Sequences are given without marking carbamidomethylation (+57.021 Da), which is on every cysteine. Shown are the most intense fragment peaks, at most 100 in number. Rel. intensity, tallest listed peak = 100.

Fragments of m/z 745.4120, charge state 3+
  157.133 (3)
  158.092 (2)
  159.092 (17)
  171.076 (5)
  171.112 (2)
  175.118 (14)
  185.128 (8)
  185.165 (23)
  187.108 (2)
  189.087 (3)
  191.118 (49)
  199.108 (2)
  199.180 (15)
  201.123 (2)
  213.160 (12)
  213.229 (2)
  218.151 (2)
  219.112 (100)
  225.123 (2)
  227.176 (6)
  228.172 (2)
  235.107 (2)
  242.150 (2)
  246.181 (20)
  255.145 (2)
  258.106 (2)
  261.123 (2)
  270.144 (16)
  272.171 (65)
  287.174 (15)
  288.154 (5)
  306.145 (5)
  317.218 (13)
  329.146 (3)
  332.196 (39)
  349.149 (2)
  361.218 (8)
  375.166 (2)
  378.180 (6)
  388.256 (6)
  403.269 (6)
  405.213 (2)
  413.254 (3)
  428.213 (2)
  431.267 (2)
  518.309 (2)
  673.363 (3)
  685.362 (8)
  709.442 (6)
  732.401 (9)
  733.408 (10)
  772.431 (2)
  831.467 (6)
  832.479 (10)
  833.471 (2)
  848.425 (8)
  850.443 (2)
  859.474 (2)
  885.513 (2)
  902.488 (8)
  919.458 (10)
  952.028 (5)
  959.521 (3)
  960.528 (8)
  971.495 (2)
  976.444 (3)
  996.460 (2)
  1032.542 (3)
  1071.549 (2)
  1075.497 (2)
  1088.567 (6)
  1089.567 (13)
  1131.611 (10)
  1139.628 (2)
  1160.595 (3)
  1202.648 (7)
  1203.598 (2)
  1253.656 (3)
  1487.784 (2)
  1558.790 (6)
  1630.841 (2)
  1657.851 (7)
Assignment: FAIVSSTAVARPLAGGANYAAVK
Posterior probability: 0.90
PTMs: none
Calculated mass: 2233.2219 Da
Matched intensity: 41%
Cleavages seen: 8 of 22
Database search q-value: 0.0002
Residues the ladder does not order: F1-A2, S5-R11, P12-A14, G15-Y19, V22-K23
Assignments: 191.118 -> a2, 219.112 -> b2, 228.172 -> y2-H2O, 242.150 -> internal AVA, 246.181 -> y2, 306.145 -> internal YAA, 317.218 -> y3, 332.196 -> b3, 349.149 -> internal ANY, 388.256 -> y4, 403.269 -> a4, 405.213 -> internal YAAV, 413.254 -> b4-H2O, 431.267 -> b4, 850.443 -> y9, 902.488 -> y19²⁺, 952.028 -> y20²⁺, 959.521 -> b20²⁺, 1131.611 -> y12
Apparently also in the isolation window: TPEKDGYNAVQIAYGQIDPR [z=3] - 175.118 -> y1, 199.108 -> b2, 272.171 -> y2, 685.362 -> y6, 848.425 -> y7, 919.458 -> y8, 976.444 -> b9, 1032.542 -> y9

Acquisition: The sample comes from Microbacterium sp. The sample: strain: HG3. The digesting enzyme was trypsin. Run on Q Exactive HF.